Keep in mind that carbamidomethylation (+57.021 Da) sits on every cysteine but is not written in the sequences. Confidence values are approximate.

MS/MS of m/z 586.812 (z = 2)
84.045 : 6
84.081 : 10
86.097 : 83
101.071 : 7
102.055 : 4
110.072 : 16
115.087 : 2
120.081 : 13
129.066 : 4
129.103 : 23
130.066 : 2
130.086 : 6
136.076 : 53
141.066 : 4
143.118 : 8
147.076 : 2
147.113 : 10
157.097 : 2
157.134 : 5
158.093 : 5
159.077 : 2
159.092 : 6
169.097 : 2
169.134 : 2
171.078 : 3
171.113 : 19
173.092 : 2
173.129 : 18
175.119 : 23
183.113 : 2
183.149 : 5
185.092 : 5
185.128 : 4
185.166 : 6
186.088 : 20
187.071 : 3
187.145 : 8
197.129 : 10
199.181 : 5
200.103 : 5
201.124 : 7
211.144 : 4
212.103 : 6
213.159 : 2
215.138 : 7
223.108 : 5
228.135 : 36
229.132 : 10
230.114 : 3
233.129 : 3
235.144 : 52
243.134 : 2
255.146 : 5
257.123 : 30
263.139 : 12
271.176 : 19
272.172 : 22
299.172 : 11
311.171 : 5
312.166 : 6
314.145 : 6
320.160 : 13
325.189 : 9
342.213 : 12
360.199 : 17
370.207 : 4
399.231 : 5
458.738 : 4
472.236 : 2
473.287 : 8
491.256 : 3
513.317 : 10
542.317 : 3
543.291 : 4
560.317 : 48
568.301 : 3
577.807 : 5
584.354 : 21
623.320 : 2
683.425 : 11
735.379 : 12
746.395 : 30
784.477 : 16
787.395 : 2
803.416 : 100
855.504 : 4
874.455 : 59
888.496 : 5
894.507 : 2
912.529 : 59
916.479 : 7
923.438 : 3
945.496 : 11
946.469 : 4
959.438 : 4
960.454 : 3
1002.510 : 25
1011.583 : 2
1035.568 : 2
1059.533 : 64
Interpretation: IGGAAGWSLGQR
Confidence in the match: secure, 99%
PTMs: none
Molecular formula: C51H81N17O15
Calculated mass: 1171.6098 Da
Cleavages seen: 10 of 11
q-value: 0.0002
From protein: Uncharacterized protein (SMACR_03133, A0A8S9A2A4)
Taxon: Sordaria macrospora
Residues the ladder does not order: G10-Q11
Peak labels:
m/z 84.045: immonium Q-NH3
m/z 86.097: immonium L/I
m/z 101.071: immonium Q
m/z 129.066: internal GA
m/z 143.118: a2
m/z 158.093: y1-NH3
m/z 159.092: immonium W
m/z 171.113: b2
m/z 173.129: internal SL-CO
m/z 175.119: y1
m/z 183.113: internal SL-H2O
m/z 186.088: internal GQ
m/z 200.103: internal GAA
m/z 201.124: internal SL
m/z 228.135: b3
m/z 257.123: internal GGAA
m/z 271.176: a4
m/z 299.172: b4
m/z 342.213: a5
m/z 360.199: y3
m/z 370.207: b5
m/z 473.287: y4
m/z 543.291: y5-NH3
m/z 560.317: y5
m/z 577.807: precursor-H2O 2+
m/z 746.395: y6
m/z 803.416: y7
m/z 874.455: y8
m/z 945.496: y9
m/z 1002.510: y10
m/z 1059.533: y11

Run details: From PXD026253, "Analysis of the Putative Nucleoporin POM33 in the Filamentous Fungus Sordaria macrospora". The sample was sourced from Sordaria macrospora. Conditions of this sample: material: mycelium; medium: biomalt maize medium (BMM), liquid; time: 3 days growth; extract: anti-TagRFP-T pulldown, in-gel tryptic digest. Proteolysis was carried out with trypsin. The measurements were made on Q Exactive HF. Fragments with a clear isotope pattern were recalculated as singly charged ions.